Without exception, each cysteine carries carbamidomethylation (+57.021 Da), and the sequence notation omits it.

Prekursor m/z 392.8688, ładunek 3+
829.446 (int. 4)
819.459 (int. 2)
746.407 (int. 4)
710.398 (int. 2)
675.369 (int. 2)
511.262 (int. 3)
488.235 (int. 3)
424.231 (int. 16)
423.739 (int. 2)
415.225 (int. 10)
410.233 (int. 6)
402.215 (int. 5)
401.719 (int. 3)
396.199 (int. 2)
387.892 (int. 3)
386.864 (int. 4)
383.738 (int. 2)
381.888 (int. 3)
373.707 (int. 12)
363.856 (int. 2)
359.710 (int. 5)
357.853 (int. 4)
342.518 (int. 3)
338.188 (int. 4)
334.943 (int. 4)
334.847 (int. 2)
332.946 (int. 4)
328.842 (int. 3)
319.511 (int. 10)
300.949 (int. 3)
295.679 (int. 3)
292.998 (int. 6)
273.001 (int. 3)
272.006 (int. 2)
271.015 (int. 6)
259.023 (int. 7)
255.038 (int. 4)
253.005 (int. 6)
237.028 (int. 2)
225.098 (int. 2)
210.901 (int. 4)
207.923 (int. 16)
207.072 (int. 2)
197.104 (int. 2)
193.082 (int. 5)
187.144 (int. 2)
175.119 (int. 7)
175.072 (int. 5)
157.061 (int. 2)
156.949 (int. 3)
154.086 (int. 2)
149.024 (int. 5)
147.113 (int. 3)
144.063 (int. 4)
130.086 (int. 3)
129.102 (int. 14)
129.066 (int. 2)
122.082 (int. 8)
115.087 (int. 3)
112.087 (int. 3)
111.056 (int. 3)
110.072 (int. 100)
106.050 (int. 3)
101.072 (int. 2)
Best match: HGRPGIGATHSS
Confidence in the match: 0.55
Next best: -
Fragment ions: 106.050 -> y1, 193.082 -> y2, 675.369 -> b7, 338.188 -> b7(2+), 746.407 -> b8, 373.707 -> b8(2+), 424.231 -> b9(2+), 175.072 -> y2-H2O, 511.262 -> y11-H2O(2+), 488.235 -> b5-NH3, 829.446 -> b9-H2O, 415.225 -> b9-H2O(2+), 386.864 -> prec-H2O(3+), 101.072 -> GA-CO internal, 129.066 -> GA internal, 197.104 -> HS-CO internal, 225.098 -> HS internal, 110.072 -> imm(H), 112.087 -> imm(R-NH3)

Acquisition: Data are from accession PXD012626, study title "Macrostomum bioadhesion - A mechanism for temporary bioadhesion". Source species: Macrostomum lignano. Conditions of this sample: strain: DV1. Enzyme: trypsin. Acquisition details: instrument Q Exactive, fragmentation HCD.